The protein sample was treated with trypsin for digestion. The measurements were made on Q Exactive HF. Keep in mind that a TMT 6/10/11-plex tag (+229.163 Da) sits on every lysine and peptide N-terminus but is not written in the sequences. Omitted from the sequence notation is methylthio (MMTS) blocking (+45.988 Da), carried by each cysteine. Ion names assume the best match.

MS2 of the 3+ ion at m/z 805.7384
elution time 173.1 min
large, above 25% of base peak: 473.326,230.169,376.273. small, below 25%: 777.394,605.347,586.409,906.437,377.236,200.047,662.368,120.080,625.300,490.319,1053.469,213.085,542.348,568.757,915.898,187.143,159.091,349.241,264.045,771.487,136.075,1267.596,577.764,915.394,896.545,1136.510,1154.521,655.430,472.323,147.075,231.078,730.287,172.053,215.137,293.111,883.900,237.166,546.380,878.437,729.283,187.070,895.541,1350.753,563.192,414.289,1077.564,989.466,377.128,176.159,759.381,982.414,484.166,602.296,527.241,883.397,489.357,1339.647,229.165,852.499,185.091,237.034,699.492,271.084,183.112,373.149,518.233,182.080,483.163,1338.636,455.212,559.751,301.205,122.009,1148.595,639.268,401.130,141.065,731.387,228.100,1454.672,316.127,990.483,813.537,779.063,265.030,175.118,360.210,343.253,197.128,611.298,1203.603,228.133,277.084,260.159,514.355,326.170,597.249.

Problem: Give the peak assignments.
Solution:
mz,ion
376.273,y1
473.326,y2
237.166,y2++
586.409,y3
699.492,y4
813.537,y5
1077.564,y7
1148.595,y8
377.236,b1
490.319,b2
605.347,b3
662.368,b4
777.394,b5
906.437,b6
1053.469,b7
1154.521,b8
1267.596,b9
1338.636,b10
759.381,b5-H2O
989.466,b7-CH4SO
1136.510,b8-H2O
1203.603,b9-CH4SO
349.241,a1
878.437,a6
187.070,int AD
187.143,int TL-CO
197.128,int TL-H2O
215.137,int TL
228.133,int NL
237.034,int DC-CO
264.045,int CN
265.030,int DC
277.084,int EM[+15.9949]
377.128,int CNL
120.080,F immonium
230.169,cleaved tag
1339.647,b10 isotope

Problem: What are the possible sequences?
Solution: FLDGDEM[+15.9949]TLADCNLLPK (99%)

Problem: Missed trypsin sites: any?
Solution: No, none.

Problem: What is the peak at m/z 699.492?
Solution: The peak at m/z 699.492 is y4: the last 4 residues (LLPK), charge 1+.

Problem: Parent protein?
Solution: Chloride intracellular channel protein 4 (Clic4, Q9QYB1, Mus musculus), residues 178 to 194 (shared; other genes: 1).